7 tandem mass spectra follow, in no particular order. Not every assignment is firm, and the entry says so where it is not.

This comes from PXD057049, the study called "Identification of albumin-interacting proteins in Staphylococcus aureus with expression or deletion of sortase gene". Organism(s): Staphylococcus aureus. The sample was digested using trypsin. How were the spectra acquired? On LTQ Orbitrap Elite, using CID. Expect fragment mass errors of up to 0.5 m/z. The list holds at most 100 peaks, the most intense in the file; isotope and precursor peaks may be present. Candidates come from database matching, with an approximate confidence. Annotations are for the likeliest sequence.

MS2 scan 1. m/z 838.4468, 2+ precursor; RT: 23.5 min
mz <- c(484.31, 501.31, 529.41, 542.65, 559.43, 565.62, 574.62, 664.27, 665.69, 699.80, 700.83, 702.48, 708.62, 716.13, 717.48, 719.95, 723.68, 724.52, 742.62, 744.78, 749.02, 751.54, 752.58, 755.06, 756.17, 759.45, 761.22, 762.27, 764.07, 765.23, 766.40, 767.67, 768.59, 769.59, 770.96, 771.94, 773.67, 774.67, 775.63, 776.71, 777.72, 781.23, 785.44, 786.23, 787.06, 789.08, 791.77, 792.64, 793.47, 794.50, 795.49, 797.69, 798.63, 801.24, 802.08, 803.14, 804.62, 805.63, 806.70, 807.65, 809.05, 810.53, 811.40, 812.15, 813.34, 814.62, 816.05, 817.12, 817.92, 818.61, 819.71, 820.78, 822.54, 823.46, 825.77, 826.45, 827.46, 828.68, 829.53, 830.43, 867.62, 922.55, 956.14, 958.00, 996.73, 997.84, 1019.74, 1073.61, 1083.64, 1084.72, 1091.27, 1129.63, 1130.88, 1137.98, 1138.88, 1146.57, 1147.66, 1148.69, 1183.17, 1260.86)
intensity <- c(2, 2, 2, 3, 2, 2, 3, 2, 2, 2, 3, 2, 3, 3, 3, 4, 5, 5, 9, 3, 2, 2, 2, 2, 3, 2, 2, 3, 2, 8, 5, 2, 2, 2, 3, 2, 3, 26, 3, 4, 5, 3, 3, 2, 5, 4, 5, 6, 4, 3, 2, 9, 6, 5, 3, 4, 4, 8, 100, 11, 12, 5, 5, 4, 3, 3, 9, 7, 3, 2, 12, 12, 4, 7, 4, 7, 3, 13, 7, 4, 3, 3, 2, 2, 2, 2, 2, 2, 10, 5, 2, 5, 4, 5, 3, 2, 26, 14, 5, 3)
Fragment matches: 922.55 [y(7)]; 1147.66 [y(9)]; 774.67 [y(12) 2+]; 529.41 [b(5)]; 867.62 [b(8)]; 1129.63 [y(9)-H2O]; 501.31 [a(5)]; 1148.69 [y(9) iso1]
Ranking: {"GAC[Propionamide]LLPKIETM[Oxidation]REK": "50%"}

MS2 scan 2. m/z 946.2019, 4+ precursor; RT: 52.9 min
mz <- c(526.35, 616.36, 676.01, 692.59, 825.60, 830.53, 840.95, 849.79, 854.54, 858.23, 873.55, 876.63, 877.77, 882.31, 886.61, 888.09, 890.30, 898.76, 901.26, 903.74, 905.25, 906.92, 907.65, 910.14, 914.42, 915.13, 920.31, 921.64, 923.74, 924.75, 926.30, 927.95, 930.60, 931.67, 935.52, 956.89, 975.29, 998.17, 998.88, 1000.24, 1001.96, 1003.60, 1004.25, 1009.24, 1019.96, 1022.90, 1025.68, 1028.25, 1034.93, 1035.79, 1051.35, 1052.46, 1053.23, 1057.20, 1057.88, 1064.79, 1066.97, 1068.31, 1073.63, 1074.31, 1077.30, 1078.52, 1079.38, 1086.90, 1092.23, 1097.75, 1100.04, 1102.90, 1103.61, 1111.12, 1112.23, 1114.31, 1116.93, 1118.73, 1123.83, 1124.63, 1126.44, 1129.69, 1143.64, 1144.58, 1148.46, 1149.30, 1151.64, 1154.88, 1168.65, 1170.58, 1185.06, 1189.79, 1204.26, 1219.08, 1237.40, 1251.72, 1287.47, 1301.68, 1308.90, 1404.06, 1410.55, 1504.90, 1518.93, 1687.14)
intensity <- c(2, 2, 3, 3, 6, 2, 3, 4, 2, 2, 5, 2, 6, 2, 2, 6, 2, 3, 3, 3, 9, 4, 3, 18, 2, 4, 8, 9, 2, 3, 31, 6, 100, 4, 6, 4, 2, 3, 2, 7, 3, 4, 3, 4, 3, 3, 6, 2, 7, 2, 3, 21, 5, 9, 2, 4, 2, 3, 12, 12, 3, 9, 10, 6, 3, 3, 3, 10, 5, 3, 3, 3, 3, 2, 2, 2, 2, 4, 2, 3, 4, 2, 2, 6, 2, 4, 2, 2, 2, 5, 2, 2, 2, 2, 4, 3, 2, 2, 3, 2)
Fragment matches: nothing assigned
Ranking: unassigned

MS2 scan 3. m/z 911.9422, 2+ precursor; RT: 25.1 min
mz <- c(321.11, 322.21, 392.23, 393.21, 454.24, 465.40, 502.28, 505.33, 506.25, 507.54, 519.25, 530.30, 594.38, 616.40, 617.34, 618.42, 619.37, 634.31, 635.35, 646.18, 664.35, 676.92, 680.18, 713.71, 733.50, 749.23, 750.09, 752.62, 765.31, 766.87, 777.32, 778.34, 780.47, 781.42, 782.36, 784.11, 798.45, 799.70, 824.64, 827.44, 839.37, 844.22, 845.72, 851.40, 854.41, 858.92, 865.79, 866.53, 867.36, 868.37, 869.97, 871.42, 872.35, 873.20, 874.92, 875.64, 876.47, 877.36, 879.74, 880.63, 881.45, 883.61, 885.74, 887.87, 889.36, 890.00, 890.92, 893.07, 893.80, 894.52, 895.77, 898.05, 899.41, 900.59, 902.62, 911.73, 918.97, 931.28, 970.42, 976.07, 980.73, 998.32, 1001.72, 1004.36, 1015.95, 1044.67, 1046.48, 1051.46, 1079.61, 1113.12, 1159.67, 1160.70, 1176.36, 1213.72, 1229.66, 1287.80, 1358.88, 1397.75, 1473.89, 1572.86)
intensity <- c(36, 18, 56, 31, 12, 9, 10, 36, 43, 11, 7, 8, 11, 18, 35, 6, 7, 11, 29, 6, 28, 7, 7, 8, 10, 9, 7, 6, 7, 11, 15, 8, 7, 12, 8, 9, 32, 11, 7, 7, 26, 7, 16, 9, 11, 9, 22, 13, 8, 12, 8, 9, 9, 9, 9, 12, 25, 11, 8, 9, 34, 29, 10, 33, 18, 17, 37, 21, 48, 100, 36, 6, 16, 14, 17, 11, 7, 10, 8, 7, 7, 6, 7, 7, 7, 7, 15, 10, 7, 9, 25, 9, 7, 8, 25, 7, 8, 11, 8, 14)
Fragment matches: 664.35 [y(5)]; 777.32 [y(6)]; 1004.36 [y(8)]; 1229.66 [y(10)]; 1358.88 [y(11)]; 680.18 [y(11) 2+]; 1473.89 [y(12)]; 1572.86 [y(13)]; 465.40 [b(4)]; 594.38 [b(5)]; 1046.48 [b(9)]; 1159.67 [b(10)]; 1287.80 [b(11)]; 845.72 [b(14) 2+]; 519.25 [y(4)-NH3]; 646.18 [y(5)-H2O]; 1397.75 [b(12)-H2O]; 778.34 [y(6) iso1]; 1160.70 [b(10) iso1]
Ranking: {"HLVDEPQNLIKQNC[Carbamidomethyl]D": "99%"}
Modifications: carbamidomethylation on C14 | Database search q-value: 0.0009 | Cleavage: one end was not made by the enzyme | Order not fixed by the main ion series: H1-L2, P6-Q7, N8-L9, Q12-C14

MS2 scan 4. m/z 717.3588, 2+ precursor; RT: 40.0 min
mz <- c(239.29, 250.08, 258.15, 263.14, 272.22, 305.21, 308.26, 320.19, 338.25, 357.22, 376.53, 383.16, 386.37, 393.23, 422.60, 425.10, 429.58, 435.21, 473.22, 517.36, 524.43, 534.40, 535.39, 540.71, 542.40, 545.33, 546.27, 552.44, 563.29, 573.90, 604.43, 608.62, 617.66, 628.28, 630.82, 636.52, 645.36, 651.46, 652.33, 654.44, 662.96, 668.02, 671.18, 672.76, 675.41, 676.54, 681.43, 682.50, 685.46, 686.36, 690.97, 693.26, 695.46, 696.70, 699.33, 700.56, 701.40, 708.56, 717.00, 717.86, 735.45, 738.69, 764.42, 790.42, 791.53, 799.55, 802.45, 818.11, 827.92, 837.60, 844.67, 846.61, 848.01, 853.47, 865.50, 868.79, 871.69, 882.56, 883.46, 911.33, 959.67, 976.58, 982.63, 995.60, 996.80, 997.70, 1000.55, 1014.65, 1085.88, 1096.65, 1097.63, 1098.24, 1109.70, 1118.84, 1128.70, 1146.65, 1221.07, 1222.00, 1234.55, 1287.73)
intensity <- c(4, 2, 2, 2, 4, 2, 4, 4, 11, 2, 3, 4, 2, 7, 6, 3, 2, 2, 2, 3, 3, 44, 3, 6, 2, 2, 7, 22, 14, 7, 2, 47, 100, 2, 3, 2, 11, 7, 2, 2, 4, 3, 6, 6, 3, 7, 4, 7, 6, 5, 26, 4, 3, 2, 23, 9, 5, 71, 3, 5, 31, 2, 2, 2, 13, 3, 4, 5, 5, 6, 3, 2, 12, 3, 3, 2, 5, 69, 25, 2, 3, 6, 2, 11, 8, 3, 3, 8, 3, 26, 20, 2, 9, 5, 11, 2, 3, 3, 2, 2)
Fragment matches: 563.29 [y(4)]; 735.45 [y(6)]; 882.56 [y(7)]; 995.60 [y(8)]; 1096.65 [y(9)]; 617.66 [y(10) 2+]; 338.25 [b(3)]; 552.44 [b(5)]; 1014.65 [b(9)]; 1287.73 [b(11)]; 865.50 [y(7)-NH3]; 608.62 [y(10)-H2O 2+]; 320.19 [b(3)-H2O]; 534.40 [b(5)-H2O]; 681.43 [b(6)-H2O]; 853.47 [b(8)-H2O]; 1109.70 [b(10)-H2O]; 524.43 [a(5)]; 708.56 [prec-H2O 2+]; 535.39 [b(5)-H2O iso1]; 883.46 [y(7) iso1]; 1097.63 [y(9) iso1]
Ranking: {"SLHTLFGDE[Methyl]LC[Carbamidomethyl]K": "90%"}
Modifications: methylation on E9 and carbamidomethylation on C11 | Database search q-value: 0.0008 | Order not fixed by the main ion series: S1-L2, G7-D8, L10-C11

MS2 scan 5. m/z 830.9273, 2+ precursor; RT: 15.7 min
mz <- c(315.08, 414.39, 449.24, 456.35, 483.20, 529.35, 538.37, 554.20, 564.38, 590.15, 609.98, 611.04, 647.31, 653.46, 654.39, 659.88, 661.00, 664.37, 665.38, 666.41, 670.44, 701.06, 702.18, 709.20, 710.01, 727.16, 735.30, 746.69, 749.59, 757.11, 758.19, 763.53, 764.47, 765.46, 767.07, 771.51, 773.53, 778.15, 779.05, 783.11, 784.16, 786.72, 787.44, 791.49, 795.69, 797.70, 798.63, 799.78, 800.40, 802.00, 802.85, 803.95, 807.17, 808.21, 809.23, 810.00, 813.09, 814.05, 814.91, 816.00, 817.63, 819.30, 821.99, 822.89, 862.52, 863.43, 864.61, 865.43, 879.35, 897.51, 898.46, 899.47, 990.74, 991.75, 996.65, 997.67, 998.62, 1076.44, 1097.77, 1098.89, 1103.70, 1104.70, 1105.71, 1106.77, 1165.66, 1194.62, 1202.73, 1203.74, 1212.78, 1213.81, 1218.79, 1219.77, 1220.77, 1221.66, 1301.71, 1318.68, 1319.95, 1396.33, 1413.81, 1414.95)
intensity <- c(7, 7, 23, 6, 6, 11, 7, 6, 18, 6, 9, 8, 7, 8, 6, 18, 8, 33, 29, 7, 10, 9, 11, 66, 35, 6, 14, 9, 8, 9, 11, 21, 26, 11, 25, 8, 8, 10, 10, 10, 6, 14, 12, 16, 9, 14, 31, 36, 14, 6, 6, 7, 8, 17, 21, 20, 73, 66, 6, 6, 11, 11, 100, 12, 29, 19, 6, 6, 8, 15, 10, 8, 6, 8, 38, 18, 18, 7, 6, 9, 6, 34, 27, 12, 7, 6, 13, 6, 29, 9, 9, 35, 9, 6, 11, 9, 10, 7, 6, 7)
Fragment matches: 449.24 [y(4)]; 564.38 [y(5)]; 665.38 [y(6)]; 764.47 [y(7)]; 991.75 [y(9)]; 1105.71 [y(10)]; 1219.77 [y(11)]; 1318.68 [y(12)]; 767.07 [y(14) 2+]; 670.44 [b(7)]; 798.63 [b(8)]; 897.51 [b(9)]; 996.65 [b(10)]; 1097.77 [b(11)]; 1212.78 [b(12)]; 1413.81 [b(14)]; 647.31 [y(6)-H2O]; 1202.73 [y(11)-NH3]; 538.37 [b(6)-H2O]; 653.46 [b(7)-NH3]; 1194.62 [b(12)-H2O]; 414.39 [a(5)]; 758.19 [b(15) 2+ or y(14)-H2O 2+]; 821.99 [prec-H2O 2+]; 666.41 [y(6) iso1]; 765.46 [y(7) iso1]; 898.46 [b(9) iso1]; 997.67 [b(10) iso1]; 1106.77 [y(10) iso1]; 1203.74 [y(11)-NH3 iso1]; 1213.81 [b(12) iso1]; 1220.77 [y(11) iso1]
Ranking: {"GADVVNNKVVTN[Deamidated]SNTK": "95%"}
Modifications: deamidation on N12 | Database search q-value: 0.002 | Order not fixed by the main ion series: G1-A2, D3-V4, S13-N14, T15-K16

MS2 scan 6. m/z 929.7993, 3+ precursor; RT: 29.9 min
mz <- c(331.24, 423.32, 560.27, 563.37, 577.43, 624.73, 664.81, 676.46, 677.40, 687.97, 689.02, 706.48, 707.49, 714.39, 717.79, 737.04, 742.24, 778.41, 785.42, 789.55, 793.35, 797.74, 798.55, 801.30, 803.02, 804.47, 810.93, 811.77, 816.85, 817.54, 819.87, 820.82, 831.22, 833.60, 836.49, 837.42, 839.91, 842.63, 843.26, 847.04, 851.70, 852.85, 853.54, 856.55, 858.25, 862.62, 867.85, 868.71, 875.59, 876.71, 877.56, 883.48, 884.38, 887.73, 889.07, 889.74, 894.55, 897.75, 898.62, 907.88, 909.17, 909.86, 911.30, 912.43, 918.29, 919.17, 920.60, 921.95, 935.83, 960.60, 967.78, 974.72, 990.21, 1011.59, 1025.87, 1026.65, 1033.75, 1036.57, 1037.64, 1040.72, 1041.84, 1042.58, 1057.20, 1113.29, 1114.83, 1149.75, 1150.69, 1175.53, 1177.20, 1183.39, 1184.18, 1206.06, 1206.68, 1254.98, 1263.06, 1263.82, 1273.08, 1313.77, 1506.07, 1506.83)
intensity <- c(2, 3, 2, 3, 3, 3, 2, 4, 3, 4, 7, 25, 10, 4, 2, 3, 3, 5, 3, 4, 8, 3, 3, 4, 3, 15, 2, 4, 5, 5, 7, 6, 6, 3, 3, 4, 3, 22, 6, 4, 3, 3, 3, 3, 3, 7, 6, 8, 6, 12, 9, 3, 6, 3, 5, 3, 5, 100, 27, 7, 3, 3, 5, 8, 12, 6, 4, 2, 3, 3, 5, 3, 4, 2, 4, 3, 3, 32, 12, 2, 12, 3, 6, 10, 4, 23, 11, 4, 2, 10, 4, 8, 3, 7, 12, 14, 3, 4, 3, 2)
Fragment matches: 423.32 [y(3)]; 706.48 [y(6)]; 1036.57 [y(9)]; 1149.75 [y(10)]; 1113.29 [y(19) 2+]; 804.47 [y(21) 3+]; 842.63 [y(22) 3+]; 563.37 [b(5)]; 676.46 [b(6)]; 1040.72 [b(9)]; 876.71 [b(15) 2+]; 1041.84 [b(18) 2+]; 1183.39 [b(21) 2+]; 918.29 [b(16)-H2O 2+]; 1263.06 [y(22) 2+ or y(11)]; 707.49 [y(6) iso1]; 1037.64 [y(9) iso1]
Ranking: {"YVN[Deamidated]GKIYSNKNNELITTQPADFEK": "60%"}

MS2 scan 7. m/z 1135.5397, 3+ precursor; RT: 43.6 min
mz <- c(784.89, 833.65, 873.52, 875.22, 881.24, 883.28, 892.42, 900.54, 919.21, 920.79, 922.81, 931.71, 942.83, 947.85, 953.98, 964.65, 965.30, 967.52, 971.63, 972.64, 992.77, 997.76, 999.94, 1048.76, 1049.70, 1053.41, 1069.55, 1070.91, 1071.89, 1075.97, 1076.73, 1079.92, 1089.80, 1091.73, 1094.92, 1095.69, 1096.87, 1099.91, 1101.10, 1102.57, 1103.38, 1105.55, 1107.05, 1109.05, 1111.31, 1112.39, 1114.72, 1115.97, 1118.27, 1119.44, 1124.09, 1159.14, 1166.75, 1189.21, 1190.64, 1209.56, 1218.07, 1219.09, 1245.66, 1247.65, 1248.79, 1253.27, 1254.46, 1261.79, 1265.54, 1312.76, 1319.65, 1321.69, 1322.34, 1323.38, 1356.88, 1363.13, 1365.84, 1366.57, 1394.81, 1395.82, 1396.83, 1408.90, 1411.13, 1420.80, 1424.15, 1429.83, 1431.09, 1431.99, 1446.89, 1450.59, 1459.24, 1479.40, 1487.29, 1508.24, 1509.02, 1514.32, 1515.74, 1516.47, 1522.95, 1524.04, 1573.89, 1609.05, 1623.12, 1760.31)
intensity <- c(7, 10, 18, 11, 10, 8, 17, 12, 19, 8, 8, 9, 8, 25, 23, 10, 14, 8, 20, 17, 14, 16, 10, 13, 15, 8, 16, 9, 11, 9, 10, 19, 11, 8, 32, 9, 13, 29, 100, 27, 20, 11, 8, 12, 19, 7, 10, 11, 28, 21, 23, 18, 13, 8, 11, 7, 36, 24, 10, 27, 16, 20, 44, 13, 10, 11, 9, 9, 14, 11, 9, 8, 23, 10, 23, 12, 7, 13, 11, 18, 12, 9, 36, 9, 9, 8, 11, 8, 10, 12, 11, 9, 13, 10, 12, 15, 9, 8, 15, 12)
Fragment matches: 833.65 [y(7)]; 1190.64 [y(10)]; 1247.65 [y(11)]; 1394.81 [y(12)]; 1609.05 [y(14)]; 873.52 [y(15) 2+]; 1189.21 [y(20) 2+]; 1218.07 [y(21) 2+]; 1253.27 [y(22) 2+]; 1321.69 [y(23) 2+]; 1429.83 [y(25) 2+]; 1487.29 [y(26) 2+]; 1522.95 [y(27) 2+]; 900.54 [b(8)]; 1366.57 [b(24) 2+]; 1431.09 [b(25) 2+]; 1515.74 [b(27) 2+]; 1248.79 [y(11) iso1]; 1395.82 [y(12) iso1]
Ranking: {"TC[Carbamidomethyl]VADESHAGC[Carbamidomethyl]E[Methyl]KSLHTLFGDELC[Carbamidomethyl]KVASLR": "60%", "TC[Carbamidomethyl]VADESHAGC[Carbamidomethyl]EK[Methyl]SLHTLFGDELC[Carbamidomethyl]KVASLR": "25%"}